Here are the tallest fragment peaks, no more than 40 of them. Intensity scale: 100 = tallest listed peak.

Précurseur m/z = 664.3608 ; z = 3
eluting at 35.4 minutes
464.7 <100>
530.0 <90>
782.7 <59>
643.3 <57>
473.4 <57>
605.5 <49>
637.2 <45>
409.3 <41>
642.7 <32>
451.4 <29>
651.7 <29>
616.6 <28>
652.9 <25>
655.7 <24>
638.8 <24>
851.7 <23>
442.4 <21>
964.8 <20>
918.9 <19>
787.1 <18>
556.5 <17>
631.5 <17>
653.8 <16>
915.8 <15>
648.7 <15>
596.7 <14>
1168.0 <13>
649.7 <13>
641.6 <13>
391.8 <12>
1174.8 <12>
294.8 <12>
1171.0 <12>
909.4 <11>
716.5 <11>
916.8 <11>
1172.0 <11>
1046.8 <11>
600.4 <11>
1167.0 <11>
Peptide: [TMTpro]-HNIIC[Trioxidation]LQNDHK[TMTpro]
Match confidence: fairly confident, 90%
Mods: a TMTpro tag on the N-terminus, trioxidation on C5 and a TMTpro tag on K11
Calculated monoisotopic mass: 1990.0551 Da
Precursor error: +2.7 ppm
Explained intensity: 40%
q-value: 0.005
Protein: 26S proteasome non-ATPase regulatory subunit 9 (PSMD9, O00233)
Position in protein: 77-87
Observed mass: 1990.061 Da
Ions assigned:
294.8 y2^2
391.8 b4^2
409.3 y4^2
442.4 b1
451.4 y1
473.4 y5^2
530.0 y6^2
556.5 b2
605.5 y7^2
641.6 a3
782.7 b4
1046.8 b6
1174.8 b7

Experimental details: Species: Homo sapiens. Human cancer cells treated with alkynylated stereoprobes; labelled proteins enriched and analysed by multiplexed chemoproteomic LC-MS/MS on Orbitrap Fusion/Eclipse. Experimental condition: strain: Ramos; material: cells. The digestion used trypsin. Peptides were fragmented with CID. Fragment m/z values are accurate only to about 0.5.